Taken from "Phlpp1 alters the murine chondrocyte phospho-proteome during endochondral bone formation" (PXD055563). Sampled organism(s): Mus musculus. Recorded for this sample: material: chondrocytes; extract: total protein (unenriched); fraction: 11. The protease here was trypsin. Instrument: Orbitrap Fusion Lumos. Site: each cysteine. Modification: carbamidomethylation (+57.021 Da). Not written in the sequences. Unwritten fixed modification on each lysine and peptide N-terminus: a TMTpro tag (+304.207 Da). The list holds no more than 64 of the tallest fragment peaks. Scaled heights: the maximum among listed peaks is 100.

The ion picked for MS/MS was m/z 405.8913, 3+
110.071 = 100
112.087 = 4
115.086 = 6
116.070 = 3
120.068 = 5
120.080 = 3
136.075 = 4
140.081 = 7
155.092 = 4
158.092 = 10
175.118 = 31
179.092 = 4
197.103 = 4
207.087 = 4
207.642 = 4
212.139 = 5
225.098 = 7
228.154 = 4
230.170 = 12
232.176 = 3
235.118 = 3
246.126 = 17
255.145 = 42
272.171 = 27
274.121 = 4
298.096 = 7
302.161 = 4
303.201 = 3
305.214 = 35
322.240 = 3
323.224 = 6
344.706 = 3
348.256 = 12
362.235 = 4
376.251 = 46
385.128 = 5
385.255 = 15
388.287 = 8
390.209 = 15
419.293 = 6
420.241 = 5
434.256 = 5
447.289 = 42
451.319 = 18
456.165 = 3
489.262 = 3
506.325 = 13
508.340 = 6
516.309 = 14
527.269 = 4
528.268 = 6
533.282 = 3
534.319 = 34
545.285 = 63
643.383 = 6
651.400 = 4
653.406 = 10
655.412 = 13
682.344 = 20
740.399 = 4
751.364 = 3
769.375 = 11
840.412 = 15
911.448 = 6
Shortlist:
1. AASHCLPR (confidence 99%)
Modified residues: only the fixed ones; Monoisotopic mass: 1214.6515 Da; Share of listed intensity explained: 74%; Bond coverage: 7 of 7; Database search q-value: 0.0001; Source protein: P2X purinoceptor 4 (P2rx4, Q9JJX6); Position in protein: 266-273; Species: Mus musculus; Neutral mass: 1214.652 Da; Order not shown by the fragments: none
Interpreted peaks: 175.118 = y1+ | 272.171 = y2+ | 385.255 = y3+ | 545.285 = y4+ | 682.344 = y5+ | 769.375 = y6+ | 840.412 = y7+ | 376.251 = b1+ | 447.289 = b2+ | 534.319 = b3+ | 158.092 = y1-NH3+ | 255.145 = y2-NH3+ | 751.364 = y6-H2O+ | 516.309 = b3-H2O+ | 348.256 = a1+ | 419.293 = a2+ | 506.325 = a3+ | 197.103 = internal SH-CO | 207.087 = internal SH-H2O | 225.098 = internal SH | 246.126 = internal CL-CO | 274.121 = internal CL | 298.096 = internal HC | 385.128 = internal SHC | 456.165 = internal ASHC | 110.071 = H immonium | 112.087 = R-NH3 immonium | 305.214 = tag ion